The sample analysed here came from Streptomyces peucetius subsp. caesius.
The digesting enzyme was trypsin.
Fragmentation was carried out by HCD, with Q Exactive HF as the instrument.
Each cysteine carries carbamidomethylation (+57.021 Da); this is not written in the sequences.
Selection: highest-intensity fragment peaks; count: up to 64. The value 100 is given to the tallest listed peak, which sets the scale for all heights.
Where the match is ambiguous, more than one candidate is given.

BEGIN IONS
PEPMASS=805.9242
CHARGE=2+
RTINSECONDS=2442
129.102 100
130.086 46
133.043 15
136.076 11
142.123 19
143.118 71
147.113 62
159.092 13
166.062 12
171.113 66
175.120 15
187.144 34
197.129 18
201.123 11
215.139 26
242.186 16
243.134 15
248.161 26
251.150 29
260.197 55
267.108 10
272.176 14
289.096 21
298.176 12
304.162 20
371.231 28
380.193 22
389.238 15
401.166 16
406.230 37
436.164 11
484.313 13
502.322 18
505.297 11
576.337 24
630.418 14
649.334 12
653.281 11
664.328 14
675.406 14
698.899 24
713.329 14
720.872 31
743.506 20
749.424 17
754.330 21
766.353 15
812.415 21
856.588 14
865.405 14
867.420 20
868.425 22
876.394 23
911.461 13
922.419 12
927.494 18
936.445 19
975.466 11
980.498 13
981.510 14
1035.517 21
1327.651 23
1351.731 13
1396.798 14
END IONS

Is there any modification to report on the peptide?
Negative.

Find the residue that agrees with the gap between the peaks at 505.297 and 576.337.
A gap of 71.040 fits alanine (A), residue mass 71.037.

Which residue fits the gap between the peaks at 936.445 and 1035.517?
With a residue mass of 99.068, valine (V) matches the gap of 99.072.

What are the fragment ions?
mz,ion
147.113,y1
248.161,y2
406.230,y4
505.297,y5
576.337,y6
675.406,y7
927.494,y9
1327.651,y13
664.328,y13 2+
720.872,y14 2+
171.113,b2
936.445,b9
1035.517,b10
129.102,y1-H2O
130.086,y1-NH3
143.118,a2
401.166,internal-LGDD

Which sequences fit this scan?
AVLGDDLDHVAVSATK
Conf.: 99%
Other contenders: -
Probably mixed in: LTTGDEHIIKIELK, 2+, precursor 805.46. Ions: b2 215.139, y2 260.197, y3 389.238, y4 502.322, y5 630.418, y6 743.506, y7 856.588, b8 867.420